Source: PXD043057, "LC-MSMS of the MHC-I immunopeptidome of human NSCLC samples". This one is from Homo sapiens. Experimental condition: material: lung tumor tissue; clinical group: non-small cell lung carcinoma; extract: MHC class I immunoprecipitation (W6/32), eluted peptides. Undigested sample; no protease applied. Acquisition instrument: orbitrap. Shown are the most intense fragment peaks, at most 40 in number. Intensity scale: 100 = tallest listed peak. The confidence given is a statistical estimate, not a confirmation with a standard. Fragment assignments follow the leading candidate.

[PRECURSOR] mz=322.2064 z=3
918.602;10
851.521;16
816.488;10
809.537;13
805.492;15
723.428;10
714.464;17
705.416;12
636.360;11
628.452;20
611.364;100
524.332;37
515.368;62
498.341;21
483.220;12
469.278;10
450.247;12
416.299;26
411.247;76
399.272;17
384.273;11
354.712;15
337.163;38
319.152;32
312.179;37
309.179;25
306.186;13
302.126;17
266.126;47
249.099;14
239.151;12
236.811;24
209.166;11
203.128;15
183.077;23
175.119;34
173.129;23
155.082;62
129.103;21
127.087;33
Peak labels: 416.299 (y3) | 515.368 (y4) | 628.452 (y5) | 266.126 (b2) | 337.163 (b3) | 450.247 (b4) | 705.416 (b6) | 399.272 (y3-17) | 498.341 (y4-17) | 249.099 (b2-17) | 319.152 (b3-18) | 816.488 (b7-17) | 384.273 (VRK internal)
What it could be:
* HQALVRKL, probability 0.99
Mods: none
Calculated monoisotopic mass: 963.5978 Da
Intensity explained: 32%
Cleavages seen: 5 of 7
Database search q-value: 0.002
Protein match: Golgi-resident adenosine 3',5'-bisphosphate 3'-phosphatase (BPNT2, Q9NX62)
Protein positions: 343-350
Organism: Homo sapiens